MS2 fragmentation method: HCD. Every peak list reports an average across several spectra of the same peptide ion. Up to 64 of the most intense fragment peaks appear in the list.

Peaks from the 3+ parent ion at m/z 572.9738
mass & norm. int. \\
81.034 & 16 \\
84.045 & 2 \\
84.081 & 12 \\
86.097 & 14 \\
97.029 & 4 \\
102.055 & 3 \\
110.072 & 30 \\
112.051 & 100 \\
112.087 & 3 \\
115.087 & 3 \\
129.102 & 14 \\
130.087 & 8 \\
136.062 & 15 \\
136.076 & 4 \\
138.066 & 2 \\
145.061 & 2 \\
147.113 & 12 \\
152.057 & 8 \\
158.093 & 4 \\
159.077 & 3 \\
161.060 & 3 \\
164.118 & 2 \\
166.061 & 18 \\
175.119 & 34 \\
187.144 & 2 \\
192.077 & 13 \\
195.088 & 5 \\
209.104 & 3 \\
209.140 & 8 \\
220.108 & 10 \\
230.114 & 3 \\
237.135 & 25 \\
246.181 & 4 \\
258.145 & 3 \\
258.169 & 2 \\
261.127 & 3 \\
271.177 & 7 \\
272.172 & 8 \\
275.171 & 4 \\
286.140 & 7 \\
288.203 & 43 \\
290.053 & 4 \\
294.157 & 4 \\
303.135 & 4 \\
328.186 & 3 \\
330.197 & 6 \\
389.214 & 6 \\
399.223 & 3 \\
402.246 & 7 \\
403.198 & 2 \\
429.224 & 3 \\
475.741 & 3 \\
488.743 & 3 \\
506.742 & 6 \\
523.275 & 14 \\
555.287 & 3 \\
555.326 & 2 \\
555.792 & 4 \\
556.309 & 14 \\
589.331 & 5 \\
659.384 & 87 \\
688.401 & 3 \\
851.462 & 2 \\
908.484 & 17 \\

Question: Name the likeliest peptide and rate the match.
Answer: PTNLFVHGYVTVNGAK (confidence 98%)

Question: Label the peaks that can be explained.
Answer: 84.081 = K-NH3 immonium | 86.097 = L/I immonium | 110.072 = H immonium | 129.102 = y1-H2O | 130.087 = y1-NH3 | 136.076 = Y immonium | 147.113 = y1 | 258.145 = y3-NH3 | 275.171 = y3 | 389.214 = y4 | 523.275 = y10++ | 555.287 = b5-H2O | 555.792 = b10-H2O++ | 589.331 = y6 | 688.401 = y7 | 851.462 = y8 | 908.484 = y9

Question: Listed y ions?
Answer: y1, y3, y4, y6, y7, y8, y9 and y10.

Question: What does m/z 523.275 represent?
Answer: m/z 523.275: y10++, the last 10 residues (HGYVTVNGAK), charge 2+.